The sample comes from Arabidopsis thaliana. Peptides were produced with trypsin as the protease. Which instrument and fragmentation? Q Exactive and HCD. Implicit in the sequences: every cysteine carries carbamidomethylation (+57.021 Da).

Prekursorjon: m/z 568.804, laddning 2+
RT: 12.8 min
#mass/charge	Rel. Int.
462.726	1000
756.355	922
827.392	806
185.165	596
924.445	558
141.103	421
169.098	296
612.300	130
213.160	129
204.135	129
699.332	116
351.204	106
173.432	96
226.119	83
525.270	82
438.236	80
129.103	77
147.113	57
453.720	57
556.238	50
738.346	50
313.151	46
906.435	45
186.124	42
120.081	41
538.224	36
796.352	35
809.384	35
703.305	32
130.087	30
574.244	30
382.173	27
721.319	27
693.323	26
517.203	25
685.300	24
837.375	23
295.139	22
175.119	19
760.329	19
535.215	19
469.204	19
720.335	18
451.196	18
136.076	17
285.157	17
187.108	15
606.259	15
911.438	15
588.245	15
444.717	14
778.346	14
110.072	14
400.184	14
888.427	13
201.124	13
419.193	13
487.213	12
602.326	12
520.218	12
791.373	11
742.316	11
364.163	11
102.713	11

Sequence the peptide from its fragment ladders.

The precursor is at m/z 568.804, its charge is 2+, and its neutral mass is 1135.593 Da.

y ions, from the C-terminus, starting at water plus a proton (19.018):
y1 147.113: +128.095 = K
y2 204.135: +57.022 = G
y3 351.204: +147.069 = F
y4 438.236: +87.032 = S
y5 525.270: +87.034 = S
y6 612.300: +87.030 = S
y7 699.332: +87.032 = S
y8 756.355: +57.023 = G
y9 827.392: +71.037 = A
y10 924.445: +97.053 = P
What remains between the final y ion and the whole peptide (MH+)? 212.16 = a gap, perhaps L/I + V

The steps fix {212.16}PAGSSSSFGK, where a mass stands for residues that they leave open.

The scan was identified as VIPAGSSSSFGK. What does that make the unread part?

VI accounts for the 212.16 gap (calc. 212.152).
The whole peptide comes to 1135.587 Da, against 1135.593 measured.

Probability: 99%
Peaks accounted for: 147.113 is y1 +K, 204.135 is y2 +G, 351.204 is y3 +F, 438.236 is y4 +S, 525.270 is y5 +S, 612.300 is y6 +S, 699.332 is y7 +S, 756.355 is y8 +G, 827.392 is y9 +A, 924.445 is y10 +P, 462.726 is y10++, 213.160 is b2 +VI, 129.103 is y1-H2O, 130.087 is y1-NH3, 186.124 is y2-H2O, 187.108 is y2-NH3, 738.346 is y8-H2O, 809.384 is y9-H2O, 906.435 is y10-H2O, 453.720 is y10-H2O++, 185.165 is a2, 141.103 is PA-CO internal, 169.098 is PA internal, 226.119 is PAG internal, 313.151 is PAGS internal, 400.184 is PAGSS internal, 487.213 is PAGSSS internal, 120.081 is imm F